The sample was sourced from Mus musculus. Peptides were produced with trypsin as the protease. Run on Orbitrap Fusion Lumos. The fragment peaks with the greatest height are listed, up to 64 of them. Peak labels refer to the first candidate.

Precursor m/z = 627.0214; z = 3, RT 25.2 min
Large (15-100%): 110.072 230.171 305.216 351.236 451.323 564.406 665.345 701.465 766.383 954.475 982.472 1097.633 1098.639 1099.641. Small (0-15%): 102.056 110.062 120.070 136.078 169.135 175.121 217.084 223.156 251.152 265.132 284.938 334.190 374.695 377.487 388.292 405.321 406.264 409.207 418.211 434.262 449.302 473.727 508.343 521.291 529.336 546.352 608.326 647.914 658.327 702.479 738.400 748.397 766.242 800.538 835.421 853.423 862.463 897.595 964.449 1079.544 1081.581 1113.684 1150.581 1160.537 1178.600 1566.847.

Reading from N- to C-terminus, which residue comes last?
Lysine (K).

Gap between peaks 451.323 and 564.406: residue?
Measured gap 113.083 versus residue mass 113.084: a match to leucine or isoleucine (L/I).

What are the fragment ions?
451.323: y1 +K(tmtpro)
564.406: y2 +L
701.465: y3 +H
351.236: y3 2+
800.538: y4 +V
897.595: y5 +P
449.302: y5 2+
1113.684: y7 +SE
434.262: b1 +(tmtpro)-E
521.291: b2 +S
608.326: b3 +S
665.345: b4 +G
766.383: b5 +T
853.423: b6 +S
982.472: b7 +E
1079.544: b8 +P
1178.600: b9 +V
658.327: b10 2+ +H
748.397: b5-H2O
835.421: b6-H2O
964.449: b7-H2O
406.264: a1
738.400: a5
954.475: a7
217.084: int(SE)
223.156: int(HL-CO)
251.152: int(HL)
334.190: int(PVH)
102.056: E immonium
110.072: H immonium
305.216: intact tag

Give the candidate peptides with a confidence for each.
(tmtpro)-ESSGTSEPVHLK(tmtpro)
Est. probability: 99%
Competing matches: n/a